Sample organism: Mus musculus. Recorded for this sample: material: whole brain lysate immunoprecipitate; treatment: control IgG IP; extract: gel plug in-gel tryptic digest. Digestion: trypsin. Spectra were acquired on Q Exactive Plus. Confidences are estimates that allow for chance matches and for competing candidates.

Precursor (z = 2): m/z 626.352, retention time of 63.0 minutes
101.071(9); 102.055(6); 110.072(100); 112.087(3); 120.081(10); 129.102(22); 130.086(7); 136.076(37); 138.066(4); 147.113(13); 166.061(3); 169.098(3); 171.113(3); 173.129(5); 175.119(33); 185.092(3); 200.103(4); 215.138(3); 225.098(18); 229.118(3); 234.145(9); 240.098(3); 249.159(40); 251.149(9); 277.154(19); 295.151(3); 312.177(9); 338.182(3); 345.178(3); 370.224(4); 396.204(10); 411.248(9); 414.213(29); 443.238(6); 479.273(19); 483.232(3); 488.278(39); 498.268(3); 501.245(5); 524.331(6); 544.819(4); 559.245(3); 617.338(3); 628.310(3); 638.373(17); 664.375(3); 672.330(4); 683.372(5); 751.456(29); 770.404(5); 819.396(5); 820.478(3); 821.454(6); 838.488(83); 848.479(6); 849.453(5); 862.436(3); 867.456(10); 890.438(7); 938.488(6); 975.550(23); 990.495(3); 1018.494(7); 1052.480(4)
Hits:
  YLHSLNIVHR | almost certain
Modifications: none; Molecular formula: C57H90N18O14; Theoretical neutral mass: 1250.6884 Da; Explained intensity: 72%; Bonds covered: 9 of 9; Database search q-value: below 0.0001; From protein: Serine/threonine-protein kinase DCLK1 (Dclk1, Q9JLM8); Observed mass: 1250.689 Da
Assigned peaks:
110.07 → H immonium
112.09 → R-17 immonium
136.08 → Y immonium
175.12 → y1
225.10 → int HS
249.16 → a2
251.15 → int LH
277.15 → b2
295.15 → y2-17
312.18 → y2
338.18 → int LHS
396.20 → b3-18
411.25 → y3
414.21 → b3
479.27 → y8-18^2
483.23 → b4-18
488.28 → y8^2
501.25 → b4
524.33 → y4
544.82 → y9^2
638.37 → y5
751.46 → y6
820.48 → y7-18
838.49 → y7
975.55 → y8